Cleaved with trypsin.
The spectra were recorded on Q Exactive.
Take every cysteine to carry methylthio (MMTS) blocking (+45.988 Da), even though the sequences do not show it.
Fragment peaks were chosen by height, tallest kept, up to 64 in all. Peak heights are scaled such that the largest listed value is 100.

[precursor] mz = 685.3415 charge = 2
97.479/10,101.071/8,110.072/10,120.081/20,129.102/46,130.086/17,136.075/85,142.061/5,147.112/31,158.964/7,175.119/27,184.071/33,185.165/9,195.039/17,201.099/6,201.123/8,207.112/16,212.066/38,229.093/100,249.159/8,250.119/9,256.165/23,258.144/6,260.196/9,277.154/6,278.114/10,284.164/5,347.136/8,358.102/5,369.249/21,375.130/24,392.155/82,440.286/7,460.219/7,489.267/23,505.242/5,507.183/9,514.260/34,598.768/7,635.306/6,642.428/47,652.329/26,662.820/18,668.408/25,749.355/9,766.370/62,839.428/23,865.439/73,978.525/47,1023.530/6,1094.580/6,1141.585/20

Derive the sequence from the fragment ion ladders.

The precursor sits at m/z 685.3415 with charge 2+, so the neutral mass is 1368.668 Da.

Series: y; read from: C-terminus; start: water plus a proton (19.018):
y1 147.112: +128.094 = K
y2 260.196: +113.084 = L/I
y4 489.267: +229.071 = possibly D + N
y5 652.329: +163.062 = Y
y6 766.370: +114.041 = N
y7 865.439: +99.069 = V
y8 978.525: +113.086 = L/I
y9 1141.585: +163.060 = Y
Delta (MH+ - last y): 228.09 = possibly M + P, or N + N

b ladder, starting at 1.007 for a proton, read from the N-terminus:
b2 229.093: +228.086 = possibly M + P, or N + N
b3 392.155: +163.062 = Y
b4 505.242: +113.087 = L/I

That gives [228.086]YLVNY[229.071]LK; these steps do not settle the rest. L = Leu or Ile.

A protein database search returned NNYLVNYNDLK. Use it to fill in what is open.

228.086: NN, 228.086 by calculation
229.071: ND, 229.070 by calculation
The whole peptide comes to 1368.667 Da, against 1368.668 measured.

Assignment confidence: 99%
Annotated peaks:
- y1-H2O+, 129.102
- y1-NH3+, 130.086
- Y immonium, 136.075
- y1+, 147.112
- a2+, 201.099
- b2-NH3+, 212.066
- b2+, 229.093
- int YL-CO, 249.159
- int NY-CO, 250.119
- y2+, 260.196
- int YL, 277.154
- int NY, 278.114
- b3-NH3+, 375.130
- b3+, 392.155
- y4+, 489.267
- b4+, 505.242
- int NYND, 507.183
- y5-NH3+, 635.306
- y5+, 652.329
- y6+, 766.370
- y7+, 865.439
- y8+, 978.525
- y9+, 1141.585